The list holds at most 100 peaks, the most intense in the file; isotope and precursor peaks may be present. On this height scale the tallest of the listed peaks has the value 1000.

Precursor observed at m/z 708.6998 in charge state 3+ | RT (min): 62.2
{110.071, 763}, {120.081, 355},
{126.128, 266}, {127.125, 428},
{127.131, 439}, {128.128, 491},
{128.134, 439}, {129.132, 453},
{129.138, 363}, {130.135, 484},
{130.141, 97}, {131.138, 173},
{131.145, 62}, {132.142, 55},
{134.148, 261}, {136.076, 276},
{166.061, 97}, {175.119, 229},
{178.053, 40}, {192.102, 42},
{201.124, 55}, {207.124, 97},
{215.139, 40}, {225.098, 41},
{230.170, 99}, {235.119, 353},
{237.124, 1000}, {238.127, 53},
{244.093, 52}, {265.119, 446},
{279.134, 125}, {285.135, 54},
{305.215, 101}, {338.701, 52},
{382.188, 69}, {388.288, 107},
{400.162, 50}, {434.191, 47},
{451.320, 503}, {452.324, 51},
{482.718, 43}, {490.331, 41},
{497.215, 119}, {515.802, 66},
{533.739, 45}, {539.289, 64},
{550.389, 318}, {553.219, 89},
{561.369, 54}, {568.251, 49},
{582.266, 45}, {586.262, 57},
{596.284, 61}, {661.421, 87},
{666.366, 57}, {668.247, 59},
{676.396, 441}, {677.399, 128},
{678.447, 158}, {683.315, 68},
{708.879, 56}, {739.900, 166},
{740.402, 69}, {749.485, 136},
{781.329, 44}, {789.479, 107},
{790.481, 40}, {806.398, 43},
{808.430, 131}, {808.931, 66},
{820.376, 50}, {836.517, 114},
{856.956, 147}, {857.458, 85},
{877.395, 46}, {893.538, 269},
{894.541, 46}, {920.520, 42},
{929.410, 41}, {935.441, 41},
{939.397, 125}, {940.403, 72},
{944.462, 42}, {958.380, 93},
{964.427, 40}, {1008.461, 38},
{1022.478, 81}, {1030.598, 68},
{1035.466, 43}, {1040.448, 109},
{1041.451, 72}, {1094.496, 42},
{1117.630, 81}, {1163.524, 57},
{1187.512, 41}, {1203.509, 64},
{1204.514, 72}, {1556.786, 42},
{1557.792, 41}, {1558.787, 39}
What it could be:
1) TYFPHFDVSHGSAQVK[TMTpro]: 99%
Chemical formula: C92[13C]7H143N23[15N]2O27
Matched intensity: 74%
Bond coverage: 13 of 15
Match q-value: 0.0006
Measured neutral mass: 2123.078 Da
Fragment ions:
ion	m/z
a(2)	237.124
imm(H)	110.071
y(1)	451.320
tag reporter	128.128
tag reporter	130.135
tag reporter	129.132
b(2)	265.119
tag reporter	128.134
tag reporter	127.131
tag reporter	127.125
tag reporter	129.138
imm(F)	120.081
PH internal	235.119
y(2)	550.389
imm(Y)	136.076
y(6)	893.538
tag reporter	126.128
tag reporter	134.148
tag reporter	131.138
y(11) 2+	739.900
y(3)	678.447
y(13) 2+	856.956
y(4)	749.485
y(12) 2+	808.430
PHFD internal	497.215
y(5)	836.517
tag ion	305.215
PH-CO internal	207.124
tag reporter	130.141
y(3)-NH3	661.421
y(13) 2+ M+1	857.458
y(8)	1117.630
FPH internal	382.188
y(11) 2+ M+1	740.402
y(7)	1030.598
PHFDVS internal	683.315
y(7) 2+	515.802
y(12) 2+ M+1	808.931
tag reporter	131.145
PHFDV internal	596.284
y(10) 2+	666.366
tag reporter	132.142
HF internal	285.135
a(2) M+1	238.127
y(1) M+1	452.324
HFD internal	400.162
y(6) M+1	894.541
b(9)	1094.496
SH internal	225.098

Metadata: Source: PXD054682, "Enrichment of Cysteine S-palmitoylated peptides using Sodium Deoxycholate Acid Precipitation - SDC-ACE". The study covers Acyrthosiphon pisum and Mus musculus. Digestion of the proteins employed trypsin. Fragment ions were generated by HCD.